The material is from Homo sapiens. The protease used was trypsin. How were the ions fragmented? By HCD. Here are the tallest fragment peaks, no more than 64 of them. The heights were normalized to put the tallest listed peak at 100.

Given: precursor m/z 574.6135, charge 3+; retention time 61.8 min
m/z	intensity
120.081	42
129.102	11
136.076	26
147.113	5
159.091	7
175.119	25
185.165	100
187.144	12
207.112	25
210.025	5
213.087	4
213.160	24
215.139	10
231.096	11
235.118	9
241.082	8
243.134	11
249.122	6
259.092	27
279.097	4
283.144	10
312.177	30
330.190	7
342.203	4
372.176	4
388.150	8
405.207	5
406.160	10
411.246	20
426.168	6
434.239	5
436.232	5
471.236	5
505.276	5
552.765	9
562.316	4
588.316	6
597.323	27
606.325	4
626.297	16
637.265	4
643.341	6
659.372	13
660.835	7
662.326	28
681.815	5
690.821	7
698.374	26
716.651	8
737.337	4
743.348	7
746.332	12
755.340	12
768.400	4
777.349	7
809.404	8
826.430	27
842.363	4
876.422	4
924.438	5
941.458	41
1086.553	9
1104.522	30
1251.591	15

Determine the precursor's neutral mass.
1720.819 Da [(m/z − 1.00728) × 3].

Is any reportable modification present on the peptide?
Yes, it is modified: deamidation on N7.

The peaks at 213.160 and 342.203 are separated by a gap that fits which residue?
A difference of 129.043 is observed; it matches glutamate (E), residue mass 129.043.

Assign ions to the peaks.
120.081 = F immonium | 136.076 = Y immonium | 159.091 = W immonium | 175.119 = y1+ | 185.165 = a2+ | 213.160 = b2+ | 215.139 = internal IE-CO | 231.096 = internal EE-CO | 241.082 = internal EE-H2O | 243.134 = internal IE | 259.092 = internal EE | 279.097 = internal YN(deam) | 312.177 = y2+ | 342.203 = b3+ | 372.176 = internal IEE | 388.150 = internal EEF-H2O | 405.207 = y6-NH3++ | 406.160 = internal EEF | 411.246 = y3+ | 426.168 = internal FYN(deam) | 552.765 = y8++ | 597.323 = y4+ | 626.297 = y9++ | 681.815 = y10-H2O++ | 690.821 = y10++ | 698.374 = y5+ | 746.332 = y11-H2O++ | 755.340 = y11++ | 809.404 = y6-NH3+ | 826.430 = y6+ | 924.438 = y7-NH3+ | 941.458 = y7+ | 1104.522 = y8+ | 1251.591 = y9+

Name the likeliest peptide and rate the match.
VIEEFYN(deam)QTWVHR, probability 98%

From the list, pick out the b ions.
b2 and b3.

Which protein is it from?
Solute carrier family 2, facilitated glucose transporter member 1 (SLC2A1, P11166), residues 39 to 51.

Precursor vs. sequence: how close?
The error is -1.3 ppm relative to the theoretical m/z of 574.6142.

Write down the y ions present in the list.
y1, y2, y3, y4, y5, y6, y7, y8, y9, y10 and y11.